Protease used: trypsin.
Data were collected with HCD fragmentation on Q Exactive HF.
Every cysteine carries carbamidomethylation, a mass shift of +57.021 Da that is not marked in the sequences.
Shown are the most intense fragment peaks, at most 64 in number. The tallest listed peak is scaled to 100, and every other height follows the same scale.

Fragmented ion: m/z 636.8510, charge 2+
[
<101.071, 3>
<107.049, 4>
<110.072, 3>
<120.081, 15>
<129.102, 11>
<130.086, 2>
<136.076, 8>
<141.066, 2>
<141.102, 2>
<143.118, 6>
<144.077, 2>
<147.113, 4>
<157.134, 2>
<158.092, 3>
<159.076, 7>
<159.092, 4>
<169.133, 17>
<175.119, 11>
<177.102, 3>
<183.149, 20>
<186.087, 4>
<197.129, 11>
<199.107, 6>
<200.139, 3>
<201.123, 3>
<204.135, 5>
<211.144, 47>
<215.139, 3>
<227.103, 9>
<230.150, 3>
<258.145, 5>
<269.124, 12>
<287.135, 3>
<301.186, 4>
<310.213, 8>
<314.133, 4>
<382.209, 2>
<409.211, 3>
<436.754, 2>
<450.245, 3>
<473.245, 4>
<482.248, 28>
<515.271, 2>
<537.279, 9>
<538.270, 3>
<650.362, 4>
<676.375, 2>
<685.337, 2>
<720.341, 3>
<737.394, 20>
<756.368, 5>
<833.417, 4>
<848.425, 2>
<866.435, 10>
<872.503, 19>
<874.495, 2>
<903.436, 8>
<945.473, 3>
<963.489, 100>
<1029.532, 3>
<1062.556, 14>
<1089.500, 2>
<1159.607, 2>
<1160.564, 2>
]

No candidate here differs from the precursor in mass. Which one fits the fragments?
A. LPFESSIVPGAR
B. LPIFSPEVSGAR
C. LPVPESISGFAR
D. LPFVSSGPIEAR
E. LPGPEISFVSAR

The answer is C.

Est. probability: 99%
Fragment annotation: Imm-F = 120.081 | y1-NH3 = 158.092 | int(PV-CO) = 169.133 | y1 = 175.119 | a2 = 183.149 | int(PV) = 197.129 | int(PE-CO) = 199.107 | int(SI) = 201.123 | b2 = 211.144 | int(PE) = 227.103 | int(ISG) = 258.145 | b3 = 310.213 | int(PES) = 314.133 | y4 = 450.245 | y9-H2O++ = 473.245 | y9++ = 482.248 | y5 = 537.279 | y6 = 650.362 | y7 = 737.394 | y8-H2O = 848.425 | y8 = 866.435 | y9-H2O = 945.473 | y9 = 963.489 | y10 = 1062.556 | y11 = 1159.607